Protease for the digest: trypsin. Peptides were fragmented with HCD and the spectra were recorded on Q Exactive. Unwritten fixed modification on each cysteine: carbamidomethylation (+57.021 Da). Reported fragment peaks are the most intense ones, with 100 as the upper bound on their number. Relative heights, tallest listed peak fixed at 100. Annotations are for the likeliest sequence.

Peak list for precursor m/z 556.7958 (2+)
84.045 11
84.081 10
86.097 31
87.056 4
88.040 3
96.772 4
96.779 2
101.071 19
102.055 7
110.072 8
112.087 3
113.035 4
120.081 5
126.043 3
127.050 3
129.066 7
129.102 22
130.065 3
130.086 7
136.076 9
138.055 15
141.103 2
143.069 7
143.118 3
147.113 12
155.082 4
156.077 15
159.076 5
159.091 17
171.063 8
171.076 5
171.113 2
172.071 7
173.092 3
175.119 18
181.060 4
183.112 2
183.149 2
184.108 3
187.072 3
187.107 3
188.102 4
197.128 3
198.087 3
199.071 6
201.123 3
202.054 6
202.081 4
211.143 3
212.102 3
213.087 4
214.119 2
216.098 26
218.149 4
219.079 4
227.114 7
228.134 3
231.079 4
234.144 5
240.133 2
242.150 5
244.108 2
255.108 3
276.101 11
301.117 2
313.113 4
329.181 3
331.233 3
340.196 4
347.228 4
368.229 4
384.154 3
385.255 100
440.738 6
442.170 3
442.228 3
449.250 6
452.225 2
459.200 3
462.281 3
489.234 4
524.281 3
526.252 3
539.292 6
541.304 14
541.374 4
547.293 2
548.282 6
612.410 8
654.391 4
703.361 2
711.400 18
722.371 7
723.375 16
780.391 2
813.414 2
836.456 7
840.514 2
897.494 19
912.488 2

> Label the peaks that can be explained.
immonium L/I (86.10); b2 (216.10); y1-H2O (129.10); y8 (897.49); immonium W (159.09); y5 (541.30); y1 (147.11); immonium K-NH3 (84.08); immonium H (110.07); y1-NH3 (130.09); b2-NH3 (199.07); precursor-NH3++ (548.28); y8++ (449.25); y8-NH3++ (440.74); y6 (654.39); y3 (347.23); immonium N (87.06); a2 (188.10); b2-H2O (198.09); b4-NH3 (442.17); y5-NH3 (524.28); b4 (459.20); internal GIG (228.13)

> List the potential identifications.
TNWGIGHSIK
Chance of being right: 98%